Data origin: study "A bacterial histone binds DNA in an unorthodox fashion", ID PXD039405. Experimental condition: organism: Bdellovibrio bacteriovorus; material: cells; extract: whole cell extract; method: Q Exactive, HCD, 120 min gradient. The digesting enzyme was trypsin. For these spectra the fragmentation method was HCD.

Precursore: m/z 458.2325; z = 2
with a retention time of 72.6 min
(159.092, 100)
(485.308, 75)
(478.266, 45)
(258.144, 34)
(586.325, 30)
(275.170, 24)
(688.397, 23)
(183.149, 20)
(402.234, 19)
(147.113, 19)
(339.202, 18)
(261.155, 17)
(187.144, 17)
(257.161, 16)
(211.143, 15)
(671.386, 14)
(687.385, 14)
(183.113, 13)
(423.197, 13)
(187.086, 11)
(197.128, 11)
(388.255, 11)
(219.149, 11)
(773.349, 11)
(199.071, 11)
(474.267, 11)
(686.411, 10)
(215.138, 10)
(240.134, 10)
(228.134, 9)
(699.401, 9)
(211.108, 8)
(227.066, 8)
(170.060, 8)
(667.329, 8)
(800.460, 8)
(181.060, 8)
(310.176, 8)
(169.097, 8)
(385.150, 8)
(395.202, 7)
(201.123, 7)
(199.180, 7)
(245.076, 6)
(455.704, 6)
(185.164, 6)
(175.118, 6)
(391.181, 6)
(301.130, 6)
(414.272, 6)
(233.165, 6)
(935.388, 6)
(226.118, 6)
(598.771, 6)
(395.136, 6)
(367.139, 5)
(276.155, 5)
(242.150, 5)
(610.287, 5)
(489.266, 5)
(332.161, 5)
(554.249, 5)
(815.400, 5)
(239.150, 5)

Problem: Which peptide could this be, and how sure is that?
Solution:
  EDWPIQK: 99%

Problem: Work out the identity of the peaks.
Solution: 147.113 -> y1 +K, 275.170 -> y2 +Q, 388.255 -> y3 +I, 485.308 -> y4 +P, 671.386 -> y5 +W, 245.076 -> b2 +ED, 257.161 -> y2-H2O, 258.144 -> y2-NH3, 227.066 -> b2-H2O, 339.202 -> internal-PIQ, 159.092 -> immonium W

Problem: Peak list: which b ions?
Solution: b2.

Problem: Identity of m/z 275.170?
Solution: m/z 275.170 = y2; the last 2 residues (QK), charge 1+.

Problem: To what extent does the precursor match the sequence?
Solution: The error is +0.7 ppm relative to the theoretical m/z of 458.2322.

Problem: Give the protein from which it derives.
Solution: Threonine--tRNA ligase (thrS, Q6MML0, Bdellovibrio bacteriovorus), residues 143 to 149.